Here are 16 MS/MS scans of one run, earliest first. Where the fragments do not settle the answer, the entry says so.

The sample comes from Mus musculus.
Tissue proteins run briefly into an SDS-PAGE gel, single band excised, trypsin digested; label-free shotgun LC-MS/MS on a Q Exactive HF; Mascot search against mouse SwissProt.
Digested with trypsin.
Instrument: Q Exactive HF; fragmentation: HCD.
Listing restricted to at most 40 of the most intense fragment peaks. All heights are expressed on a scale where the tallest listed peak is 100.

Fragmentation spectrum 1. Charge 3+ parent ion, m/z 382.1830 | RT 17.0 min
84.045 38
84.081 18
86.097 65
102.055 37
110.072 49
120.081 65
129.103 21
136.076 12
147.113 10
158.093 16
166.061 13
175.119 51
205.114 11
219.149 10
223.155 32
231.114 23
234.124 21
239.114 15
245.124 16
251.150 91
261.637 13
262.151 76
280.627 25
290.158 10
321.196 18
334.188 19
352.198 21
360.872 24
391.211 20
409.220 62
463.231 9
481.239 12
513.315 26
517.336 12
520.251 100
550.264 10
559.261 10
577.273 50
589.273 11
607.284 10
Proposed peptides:
1. LHTESGE[Dehydrated]FSR (fairly high, 85%)
Fragment matches: {"imm. E-H2O": 84.045, "imm. L/I": 86.097, "imm. E": 102.055, "imm. H": 110.072, "imm. F": 120.081, "y_1-NH3+": 158.093, "y_1+": 175.119, "y_3++": 205.114, "a_2+": 223.155, "internal HT": 239.114, "y_2-NH3+": 245.124, "b_2+": 251.150, "y_2+": 262.151, "y_5-NH3++": 280.627, "b_3-H2O+": 334.188, "b_3+": 352.198, "y_3-H2O+": 391.211, "y_3+": 409.220, "b_4-H2O+": 463.231, "b_4+": 481.239, "y_4+": 520.251, "b_5-H2O+": 550.264, "y_5-H2O+": 559.261, "y_5+": 577.273, "b_6-H2O+": 607.284}

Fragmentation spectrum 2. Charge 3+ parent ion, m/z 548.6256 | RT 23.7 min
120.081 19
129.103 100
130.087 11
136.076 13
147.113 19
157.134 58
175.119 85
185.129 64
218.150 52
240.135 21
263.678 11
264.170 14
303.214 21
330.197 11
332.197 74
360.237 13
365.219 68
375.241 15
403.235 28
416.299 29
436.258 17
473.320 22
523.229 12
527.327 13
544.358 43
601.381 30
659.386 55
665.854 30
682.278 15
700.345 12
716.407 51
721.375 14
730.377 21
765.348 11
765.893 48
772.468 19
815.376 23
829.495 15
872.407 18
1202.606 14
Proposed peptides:
1. IAEKDEE[Carbamidomethyl]IDQLKR (very low, 25%)
2. IAEKDE[Carbamidomethyl]EIDQLKR (very low, 20%)
3. IAEKD[Carbamidomethyl]EEIDQLKR (very low, 10%)
4. IAEK[Carbamidomethyl]DEEIDQLKR (very low, 5%)
The site of the modification is ambiguous.
Fragment matches (first sequence): {"a_2+": 157.134, "y_1+": 175.119, "b_2+": 185.129, "y_4-NH3++": 264.170, "y_2+": 303.214, "y_5++": 330.197, "y_3+": 416.299, "y_4-NH3+": 527.327, "y_4+": 544.358, "y_5+": 659.386, "y_10++": 665.854, "y_11-H2O++": 721.375, "y_11++": 730.377, "y_12++": 765.893, "y_6+": 772.468, "b_7+": 872.407, "y_9+": 1202.606}

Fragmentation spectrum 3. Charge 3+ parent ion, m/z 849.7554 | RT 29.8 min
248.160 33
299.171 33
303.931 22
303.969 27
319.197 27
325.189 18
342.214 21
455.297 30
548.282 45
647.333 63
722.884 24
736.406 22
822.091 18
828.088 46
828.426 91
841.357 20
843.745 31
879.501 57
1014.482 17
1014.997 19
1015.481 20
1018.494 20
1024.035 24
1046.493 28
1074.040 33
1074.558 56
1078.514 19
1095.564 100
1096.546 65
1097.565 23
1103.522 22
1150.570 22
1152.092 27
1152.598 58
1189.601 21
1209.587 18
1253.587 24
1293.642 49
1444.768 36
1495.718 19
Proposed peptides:
1. KNVLGHM[Oxidation]QQGGSPTPFDRNFATK selected as M+1 (fairly high, 85%)
Fragment matches: {"y_2+": 248.160, "y_3+": 319.197, "b_6++": 325.189, "b_3+": 342.214, "b_4+": 455.297, "y_9++": 548.282, "y_11++": 647.333, "y_6+": 736.406, "parent-CH4SO+++": 828.088, "parent-CH4SO+++ isotope": 828.426, "parent-NH3+++": 843.745, "y_19-CH4SO++": 1014.482, "y_19++": 1046.493, "y_9-NH3+": 1078.514, "y_9+": 1095.564, "b_12-CH4SO+": 1189.601, "y_22++": 1209.587, "b_12+": 1253.587, "y_11+": 1293.642}

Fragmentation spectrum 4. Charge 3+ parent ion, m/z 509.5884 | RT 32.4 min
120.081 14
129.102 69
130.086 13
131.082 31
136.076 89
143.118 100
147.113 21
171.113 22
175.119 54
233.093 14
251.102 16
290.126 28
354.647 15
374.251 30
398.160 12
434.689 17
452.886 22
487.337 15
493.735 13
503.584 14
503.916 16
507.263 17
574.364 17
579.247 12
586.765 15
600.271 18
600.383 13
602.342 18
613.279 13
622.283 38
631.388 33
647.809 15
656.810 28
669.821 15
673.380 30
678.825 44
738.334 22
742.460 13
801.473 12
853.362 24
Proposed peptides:
1. GILAADESTGSIAKR plus a calcium ion in place of two protons (+37.947 Da), site not determined (fairly high, 90%)
Fragment matches: {"a_2+": 143.118, "b_2+": 171.113, "y_1+": 175.119, "y_3+": 374.251, "y_13+++": 452.886, "y_4+": 487.337, "parent-H2O+++": 503.584, "parent-NH3+++": 503.916, "y_5+": 574.364, "b_6+": 579.247, "y_11++": 586.765, "y_12-H2O++": 613.279, "y_12++": 622.283, "y_6+": 631.388, "y_13-H2O++": 669.821, "y_13++": 678.825}

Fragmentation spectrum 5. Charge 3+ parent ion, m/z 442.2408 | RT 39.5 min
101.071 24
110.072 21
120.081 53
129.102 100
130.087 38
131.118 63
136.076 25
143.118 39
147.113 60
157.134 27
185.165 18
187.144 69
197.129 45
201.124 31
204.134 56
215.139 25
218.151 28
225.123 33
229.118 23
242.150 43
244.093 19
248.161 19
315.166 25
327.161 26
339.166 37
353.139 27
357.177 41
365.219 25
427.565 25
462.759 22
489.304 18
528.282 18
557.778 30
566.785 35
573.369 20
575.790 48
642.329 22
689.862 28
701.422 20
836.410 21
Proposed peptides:
1. LQDLVDKLQTK with an aluminium ion in place of three protons (+23.958 Da) (unlocalised) (low, 40%)
Fragment matches: {"imm. Q": 101.071, "y_1-H2O+": 129.102, "y_1-NH3+": 130.087, "y_1+": 147.113, "b_2-NH3+": 225.123, "b_2+": 242.150, "y_2+": 248.161, "a_3+": 353.139, "y_4+": 489.304, "b_7+": 836.410}

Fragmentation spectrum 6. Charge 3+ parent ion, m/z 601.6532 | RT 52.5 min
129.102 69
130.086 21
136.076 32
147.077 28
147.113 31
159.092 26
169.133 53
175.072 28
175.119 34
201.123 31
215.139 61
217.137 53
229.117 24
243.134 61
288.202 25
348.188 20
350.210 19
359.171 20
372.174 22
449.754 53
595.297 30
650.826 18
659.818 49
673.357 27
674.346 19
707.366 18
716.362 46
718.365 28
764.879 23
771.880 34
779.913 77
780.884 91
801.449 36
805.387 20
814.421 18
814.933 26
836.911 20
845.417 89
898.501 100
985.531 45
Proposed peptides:
1. IMNVIGEPIDERGPIK with a sodium ion in place of a proton (+21.982 Da); the site is not settled (low, 40%)
Fragment matches: {"y_1-H2O+": 129.102, "y_1-NH3+": 130.086, "y_1+": 147.113, "a_2+": 217.137, "y_6++": 350.210, "b_3+": 359.171, "y_12++": 673.357, "y_14++": 779.913, "y_15-NH3++": 836.911, "y_15++": 845.417}

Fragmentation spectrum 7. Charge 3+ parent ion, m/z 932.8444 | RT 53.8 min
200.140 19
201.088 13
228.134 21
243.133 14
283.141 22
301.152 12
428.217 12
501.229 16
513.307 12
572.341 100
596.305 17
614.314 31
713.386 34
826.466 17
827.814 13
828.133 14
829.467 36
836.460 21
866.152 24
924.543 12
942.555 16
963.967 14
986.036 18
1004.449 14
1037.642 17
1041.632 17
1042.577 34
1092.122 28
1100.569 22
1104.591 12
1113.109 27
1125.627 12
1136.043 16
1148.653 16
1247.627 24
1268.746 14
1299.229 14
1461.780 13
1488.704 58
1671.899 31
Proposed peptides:
1. AEN[Deamidated]GKLVINGKPITIFQERDPTNIK (fairly high, 85%)
Fragment matches: {"internal IN-CO": 200.140, "b_2+": 201.088, "internal IN": 228.134, "internal N[Deamidated]GK": 301.152, "b_5+": 501.229, "y_5+": 572.341, "b_6-H2O+": 596.305, "b_6+": 614.314, "b_7+": 713.386, "b_8+": 826.466, "y_22+++": 827.814, "y_14++": 836.460, "y_23+++": 866.152, "y_17++": 986.036, "y_18++": 1042.577, "y_19++": 1092.122, "y_9+": 1100.569, "b_20-NH3++": 1104.591, "b_20++": 1113.109, "b_11+": 1125.627, "y_20++": 1148.653, "y_10+": 1247.627, "y_12+": 1461.780, "y_14+": 1671.899}

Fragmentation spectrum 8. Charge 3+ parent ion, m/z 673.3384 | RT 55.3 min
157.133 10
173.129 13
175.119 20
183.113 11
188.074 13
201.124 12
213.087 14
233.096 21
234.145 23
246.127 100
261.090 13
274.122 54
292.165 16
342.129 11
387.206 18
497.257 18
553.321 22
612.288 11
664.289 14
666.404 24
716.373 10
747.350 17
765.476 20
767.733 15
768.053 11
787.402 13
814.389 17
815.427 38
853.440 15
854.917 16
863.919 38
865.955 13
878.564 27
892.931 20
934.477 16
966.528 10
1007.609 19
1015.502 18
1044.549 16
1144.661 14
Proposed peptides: unassigned

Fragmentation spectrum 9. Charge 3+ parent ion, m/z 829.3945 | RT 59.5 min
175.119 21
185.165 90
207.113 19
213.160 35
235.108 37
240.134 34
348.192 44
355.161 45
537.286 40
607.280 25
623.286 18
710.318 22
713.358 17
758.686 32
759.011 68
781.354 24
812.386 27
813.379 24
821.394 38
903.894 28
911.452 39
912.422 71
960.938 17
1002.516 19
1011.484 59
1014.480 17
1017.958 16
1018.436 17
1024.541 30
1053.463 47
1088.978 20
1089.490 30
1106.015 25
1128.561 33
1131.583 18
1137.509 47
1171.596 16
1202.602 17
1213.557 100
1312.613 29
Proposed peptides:
1. VIPAADLSEQISTAGTEASGTGNM[Oxidation]K plus a sodium ion in place of a proton (+21.982 Da), site not determined (low, 40%)
Fragment matches: {"a_2+": 185.165, "b_2+": 213.160, "internal PAA": 240.134, "internal PAAD": 355.161, "y_6+": 623.286, "y_7+": 710.318, "y_8+": 781.354, "y_18++": 903.894, "y_20++": 1017.958, "b_10+": 1024.541, "y_21++": 1053.463, "y_22++": 1088.978, "y_23++": 1137.509}

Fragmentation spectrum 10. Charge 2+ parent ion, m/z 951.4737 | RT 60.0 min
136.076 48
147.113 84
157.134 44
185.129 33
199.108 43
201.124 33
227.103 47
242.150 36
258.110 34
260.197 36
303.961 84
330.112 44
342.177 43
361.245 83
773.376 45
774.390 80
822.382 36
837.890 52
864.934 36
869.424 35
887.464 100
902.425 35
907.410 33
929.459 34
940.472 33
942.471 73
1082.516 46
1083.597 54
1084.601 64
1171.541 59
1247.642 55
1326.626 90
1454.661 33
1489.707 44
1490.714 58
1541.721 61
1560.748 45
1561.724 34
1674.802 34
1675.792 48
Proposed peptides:
1. VKNAYEESLDQLETLK + a sodium ion in place of a proton (+21.982 Da) (site open) (fairly high, 90%)
Fragment matches: {"imm. Y": 136.076, "y_1+": 147.113, "y_2+": 260.197, "y_3+": 361.245, "y_14++": 837.890, "b_15-H2O++": 869.424, "parent-H2O++": 942.471, "b_10+": 1171.541, "y_11+": 1326.626, "y_12+": 1489.707, "y_12+ isotope": 1490.714, "b_13+": 1541.721, "y_13+": 1560.748, "y_14+": 1674.802, "y_14+ isotope": 1675.792}

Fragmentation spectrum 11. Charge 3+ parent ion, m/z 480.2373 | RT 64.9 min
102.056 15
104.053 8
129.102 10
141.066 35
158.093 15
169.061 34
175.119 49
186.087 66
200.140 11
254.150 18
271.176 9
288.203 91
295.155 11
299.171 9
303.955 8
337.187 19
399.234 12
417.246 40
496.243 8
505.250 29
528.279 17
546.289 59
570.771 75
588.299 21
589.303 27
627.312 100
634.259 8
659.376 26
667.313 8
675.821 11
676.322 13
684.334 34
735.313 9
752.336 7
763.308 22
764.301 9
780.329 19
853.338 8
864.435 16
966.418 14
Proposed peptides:
1. ANLMQAEIEELR with a sodium ion in place of a proton (+21.982 Da); the site is not settled (fairly high, 90%)
Fragment matches: {"imm. E": 102.056, "imm. M": 104.053, "a_2+": 158.093, "b_2-NH3+": 169.061, "y_1+": 175.119, "b_2+": 186.087, "a_3+": 271.176, "y_2+": 288.203, "b_3+": 299.171, "y_3-H2O+": 399.234, "y_3+": 417.246, "y_8-H2O++": 496.243, "y_8++": 505.250, "y_4-H2O+": 528.279, "y_4+": 546.289, "y_9++": 570.771, "y_10++": 627.312, "y_5+": 659.376, "y_11-NH3++": 675.821, "y_11-NH3++ isotope": 676.322, "y_11++": 684.334, "a_7+": 752.336, "b_7-NH3+": 763.308, "b_7+": 780.329}

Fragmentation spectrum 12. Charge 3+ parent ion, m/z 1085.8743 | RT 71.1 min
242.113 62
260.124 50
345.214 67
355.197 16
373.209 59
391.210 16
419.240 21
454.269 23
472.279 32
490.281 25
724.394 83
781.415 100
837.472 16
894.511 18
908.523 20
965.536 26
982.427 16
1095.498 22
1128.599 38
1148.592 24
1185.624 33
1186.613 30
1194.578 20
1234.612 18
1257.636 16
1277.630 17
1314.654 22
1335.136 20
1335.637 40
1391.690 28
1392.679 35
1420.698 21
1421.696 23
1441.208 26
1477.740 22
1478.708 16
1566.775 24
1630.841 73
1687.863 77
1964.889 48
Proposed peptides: unassigned

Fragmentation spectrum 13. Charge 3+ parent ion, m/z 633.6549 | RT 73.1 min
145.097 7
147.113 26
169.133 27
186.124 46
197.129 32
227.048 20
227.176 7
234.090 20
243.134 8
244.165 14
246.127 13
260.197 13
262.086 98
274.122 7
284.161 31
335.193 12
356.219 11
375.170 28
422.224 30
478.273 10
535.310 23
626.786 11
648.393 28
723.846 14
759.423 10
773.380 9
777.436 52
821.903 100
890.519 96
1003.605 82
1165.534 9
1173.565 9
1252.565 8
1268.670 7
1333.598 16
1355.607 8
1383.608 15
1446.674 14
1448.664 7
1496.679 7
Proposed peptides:
1. AGKPVIC[Carbamidomethyl]ATQMLESMIK with a sodium ion in place of a proton (+21.982 Da) (unlocalised) (fairly high, 90%)
Fragment matches: {"y_1+": 147.113, "y_2+": 260.197, "y_4+": 478.273, "y_12++": 723.846, "y_13++": 773.380, "y_14++": 821.903, "y_10+": 1173.565, "y_11+": 1333.598, "y_12+": 1446.674}

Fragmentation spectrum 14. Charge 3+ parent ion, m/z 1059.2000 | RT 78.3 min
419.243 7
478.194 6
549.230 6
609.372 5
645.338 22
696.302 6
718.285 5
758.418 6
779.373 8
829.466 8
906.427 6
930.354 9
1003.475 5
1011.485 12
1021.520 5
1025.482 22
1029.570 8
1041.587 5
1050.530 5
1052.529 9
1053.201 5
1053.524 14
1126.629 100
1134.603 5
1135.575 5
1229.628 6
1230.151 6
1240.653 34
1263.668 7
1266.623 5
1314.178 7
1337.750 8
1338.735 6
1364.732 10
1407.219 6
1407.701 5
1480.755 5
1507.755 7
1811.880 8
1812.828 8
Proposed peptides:
1. TNFDAFPDKVAIQLNDTHPSLAIPELMR, carrying a sodium ion in place of a proton (+21.982 Da) at an undetermined site (fairly high, 90%)
Fragment matches: {"y_3+": 419.243, "b_4+": 478.194, "b_5+": 549.230, "y_5+": 645.338, "b_6+": 696.302, "y_6+": 758.418, "y_7+": 829.466, "b_16++": 906.427, "b_8+": 930.354, "b_18++": 1025.482, "y_9+": 1029.570, "parent-H2O+++": 1053.201, "parent-NH3+++": 1053.524, "y_10+": 1126.629, "y_22++": 1240.653, "y_11+": 1263.668, "y_23++": 1314.178, "y_12+": 1364.732, "y_25++": 1407.219, "y_26++": 1480.755, "b_16+": 1811.880}

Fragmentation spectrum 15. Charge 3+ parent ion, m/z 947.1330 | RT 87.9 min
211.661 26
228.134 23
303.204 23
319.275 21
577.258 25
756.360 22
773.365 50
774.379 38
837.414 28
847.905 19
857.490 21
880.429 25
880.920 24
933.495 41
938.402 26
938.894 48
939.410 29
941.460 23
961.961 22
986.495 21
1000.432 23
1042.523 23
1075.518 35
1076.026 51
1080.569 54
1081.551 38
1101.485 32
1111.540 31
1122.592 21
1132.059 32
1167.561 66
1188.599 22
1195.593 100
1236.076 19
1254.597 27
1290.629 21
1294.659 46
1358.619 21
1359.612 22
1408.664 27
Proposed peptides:
1. DGSGFLINLIDSPGHVDFSSEVTAALR and a sodium ion in place of a proton (+21.982 Da), position not fixed by the fragments (low, 40%)
Fragment matches: {"internal IN": 228.134, "b_6+": 577.258, "b_15++": 773.365, "y_9+": 933.495, "parent-NH3+++": 941.460, "y_18++": 961.961, "y_20++": 1075.518, "y_20++ isotope": 1076.026, "y_10+": 1080.569, "y_21++": 1132.059, "b_11+": 1167.561, "y_22++": 1188.599, "y_11+": 1195.593, "b_12+": 1254.597, "y_12+": 1294.659, "b_14+": 1408.664}

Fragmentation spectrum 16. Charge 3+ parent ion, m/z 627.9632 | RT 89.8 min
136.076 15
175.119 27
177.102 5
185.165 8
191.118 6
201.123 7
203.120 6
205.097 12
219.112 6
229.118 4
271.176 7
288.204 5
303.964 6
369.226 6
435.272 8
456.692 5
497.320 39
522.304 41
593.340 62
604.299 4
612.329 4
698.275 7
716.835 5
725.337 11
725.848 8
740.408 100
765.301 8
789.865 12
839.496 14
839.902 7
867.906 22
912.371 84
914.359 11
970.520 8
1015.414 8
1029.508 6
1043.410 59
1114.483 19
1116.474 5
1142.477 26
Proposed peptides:
1. FGVEQDVDMVFASFIR, carrying a sodium ion in place of a proton (+21.982 Da) at an undetermined site (fairly high, 90%)
Fragment matches: {"y_1+": 175.119, "a_2+": 177.102, "internal FA-CO": 191.118, "internal VE-CO": 201.123, "b_2+": 205.097, "internal FA": 219.112, "internal VE": 229.118, "y_2-NH3+": 271.176, "y_2+": 288.204, "y_3+": 435.272, "y_4+": 522.304, "y_5+": 593.340, "y_12-NH3++": 716.835, "y_12++": 725.337, "y_6+": 740.408, "y_13++": 789.865, "y_15++": 867.906, "b_8+": 912.371, "y_8+": 970.520, "a_9+": 1015.414, "b_9+": 1043.410, "a_10+": 1114.483, "b_10+": 1142.477}